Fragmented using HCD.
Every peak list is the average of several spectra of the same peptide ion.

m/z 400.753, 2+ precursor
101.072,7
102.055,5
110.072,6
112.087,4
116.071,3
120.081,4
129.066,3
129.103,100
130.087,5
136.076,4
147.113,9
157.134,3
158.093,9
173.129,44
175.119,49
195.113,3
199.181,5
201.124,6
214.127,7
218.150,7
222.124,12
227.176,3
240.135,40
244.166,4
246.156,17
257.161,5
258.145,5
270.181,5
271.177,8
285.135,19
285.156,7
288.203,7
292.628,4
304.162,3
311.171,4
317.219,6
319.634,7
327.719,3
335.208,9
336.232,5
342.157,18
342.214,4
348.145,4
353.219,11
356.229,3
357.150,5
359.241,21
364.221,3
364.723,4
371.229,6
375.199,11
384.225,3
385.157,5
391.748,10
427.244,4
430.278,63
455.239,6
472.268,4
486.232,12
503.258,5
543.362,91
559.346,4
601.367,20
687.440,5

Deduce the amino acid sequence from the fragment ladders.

The 2+ precursor ion, m/z 400.753, has neutral mass 799.491 Da.

For the y series, read from the C-terminus and start from water plus a proton (19.018):
y1 175.119: +156.101 = R
y2 288.203: +113.084 = L/I
y3 359.241: +71.038 = A
y4 430.278: +71.037 = A
y5 543.362: +113.084 = L/I
From the last y ion to the intact peptide (MH+): 257.14 = maybe E + K, or R + T; order not shown

Reading from the N-terminal end, the b series starts at a proton (1.007):
b2 258.145: +257.138 = maybe E + K, or R + T; order not shown
b3 371.229: +113.084 = L/I

These singly charged ions give only part of the sequence: [257.138]LAALR. Leu and Ile weigh the same, so both are written L.

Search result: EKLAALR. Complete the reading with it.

Gap 257.138 -> EK (257.138)
Peptide mass: 799.492 Da (calculated).

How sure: 99%
Fragment matches: y1 +R 175.119; y2 +L 288.203; y3 +A 359.241; y4 +A 430.278; y5 +L 543.362; y6++ +K 336.232; b2 +EK 258.145; b3 +L 371.229; y1-NH3 158.093; y2-NH3 271.177; y3-NH3 342.214; y6-NH3++ 327.719; b2-H2O 240.135; b3-H2O 353.219; a1 102.055; p-H2O++ 391.748; immonium R-NH3 112.087